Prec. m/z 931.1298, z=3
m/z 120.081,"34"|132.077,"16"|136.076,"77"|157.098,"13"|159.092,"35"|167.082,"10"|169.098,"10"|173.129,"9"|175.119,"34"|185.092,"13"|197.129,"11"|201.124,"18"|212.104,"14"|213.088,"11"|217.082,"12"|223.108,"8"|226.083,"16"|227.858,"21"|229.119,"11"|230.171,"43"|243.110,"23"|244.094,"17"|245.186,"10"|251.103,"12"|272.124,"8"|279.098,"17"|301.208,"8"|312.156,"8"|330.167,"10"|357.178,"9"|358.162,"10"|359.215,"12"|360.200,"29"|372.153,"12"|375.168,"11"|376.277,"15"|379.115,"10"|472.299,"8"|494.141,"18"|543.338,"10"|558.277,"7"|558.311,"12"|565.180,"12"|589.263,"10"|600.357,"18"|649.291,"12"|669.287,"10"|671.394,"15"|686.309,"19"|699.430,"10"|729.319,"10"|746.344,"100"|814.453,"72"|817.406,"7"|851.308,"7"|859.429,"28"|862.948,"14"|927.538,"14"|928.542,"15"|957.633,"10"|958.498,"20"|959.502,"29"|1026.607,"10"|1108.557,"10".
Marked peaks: Imm-Y at 136.076, y1+ at 175.119, b2-NH3+ at 226.083, b2+ at 243.110, internal PSS at 272.124, internal LTD-H2O at 312.156, internal LTD at 330.167, internal LDQ at 357.178, y3+ at 360.200, b3+ at 372.153, y6+ at 649.291, b6-NH3+ at 669.287, b6+ at 686.309, y7-NH3+ at 729.319, y7+ at 746.344, y8+ at 859.429, y9+ at 958.498
Assignment: NQESNLVSYLTDLDQLVIPSSDANR, very likely, 90%
Modifications: none
Cleavages seen: 9 of 24
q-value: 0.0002
Measured neutral mass: 2790.368 Da
Order taken from the database: N1-Q2, S4-L6, V7-L16, S20-D22, A23-N24

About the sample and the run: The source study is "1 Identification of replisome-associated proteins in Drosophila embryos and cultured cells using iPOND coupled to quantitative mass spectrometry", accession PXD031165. The sample is from Drosophila melanogaster. Sample conditions: extract: iPOND streptavidin pull-down of EdU-labelled nascent chromatin; multiplexed conditions: EdU pulse and thymidine chase replicates. For digestion, trypsin was used. How were the ions fragmented? By HCD.